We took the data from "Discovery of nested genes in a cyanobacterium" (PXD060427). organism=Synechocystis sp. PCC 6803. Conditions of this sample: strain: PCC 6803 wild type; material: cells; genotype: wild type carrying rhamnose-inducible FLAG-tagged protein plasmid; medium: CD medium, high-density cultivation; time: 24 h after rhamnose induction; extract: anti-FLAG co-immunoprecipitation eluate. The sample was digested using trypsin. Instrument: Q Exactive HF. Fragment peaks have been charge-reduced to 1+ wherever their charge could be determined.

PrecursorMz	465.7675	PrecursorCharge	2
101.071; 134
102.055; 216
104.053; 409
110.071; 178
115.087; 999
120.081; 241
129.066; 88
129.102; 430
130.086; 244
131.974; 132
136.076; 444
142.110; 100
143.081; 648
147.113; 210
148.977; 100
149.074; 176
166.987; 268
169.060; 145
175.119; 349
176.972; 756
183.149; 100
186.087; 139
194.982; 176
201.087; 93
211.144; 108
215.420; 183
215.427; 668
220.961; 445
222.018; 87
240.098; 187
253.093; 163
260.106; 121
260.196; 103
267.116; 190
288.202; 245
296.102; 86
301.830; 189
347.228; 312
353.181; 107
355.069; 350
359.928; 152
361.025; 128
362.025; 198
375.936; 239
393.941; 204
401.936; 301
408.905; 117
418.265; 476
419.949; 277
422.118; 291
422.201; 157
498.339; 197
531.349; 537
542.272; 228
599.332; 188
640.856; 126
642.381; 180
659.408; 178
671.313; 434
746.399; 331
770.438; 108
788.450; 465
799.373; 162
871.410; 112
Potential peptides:
1. AAEQLASLK | 99%
Modified residues: none
Formula: C40H71N11O14
Precursor mass error: +2.4 ppm
Explained intensity: 33%
Bond coverage: 7 of 8
From protein: Slr0929 protein (slr0929, Q55501)
Observed mass: 929.520 Da
Order taken from the database: none
Peak identities: imm. Q (101.07), imm. E (102.06), a2 (115.09), y1-H2O (129.10), y1-NH3 (130.09), b2 (143.08), y1 (147.11), y2 (260.20), y3 (347.23), y4 (418.27), y5 (531.35), y6-NH3 (642.38), y6 (659.41), y7-H2O (770.44), y7 (788.45)